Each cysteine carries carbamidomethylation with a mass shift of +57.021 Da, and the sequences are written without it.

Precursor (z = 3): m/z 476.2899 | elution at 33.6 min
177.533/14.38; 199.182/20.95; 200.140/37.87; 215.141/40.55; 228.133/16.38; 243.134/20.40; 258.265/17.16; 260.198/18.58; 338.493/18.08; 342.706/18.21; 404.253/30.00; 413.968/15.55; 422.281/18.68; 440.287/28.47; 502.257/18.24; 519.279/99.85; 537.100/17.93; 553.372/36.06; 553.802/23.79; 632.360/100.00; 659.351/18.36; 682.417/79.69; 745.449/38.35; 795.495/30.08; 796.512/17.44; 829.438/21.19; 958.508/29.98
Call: KPITIELLDGSIK
Confidence: very strong
Elemental formula: C65H115N15O20
Monoisotopic mass: 1425.8443 Da
Intensity explained: 66%
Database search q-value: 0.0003
Observed mass: 1425.848 Da
Order not fixed by the main ion series: K1-T4, G10-S11, I12-K13
Fragment ions:
internal-IT: 215.141
internal-IE: 243.134
y(2): 260.198
y(4): 404.253
b(4)-H2O: 422.281
b(4): 440.287
y(5)-NH3: 502.257
y(5): 519.279
b(5): 553.372
y(6): 632.360
b(6): 682.417
y(7): 745.449
b(7): 795.495

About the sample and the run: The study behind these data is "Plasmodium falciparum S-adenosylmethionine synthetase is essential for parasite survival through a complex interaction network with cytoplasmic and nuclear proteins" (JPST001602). The protease used was trypsin. Peptide fragmentation: HCD.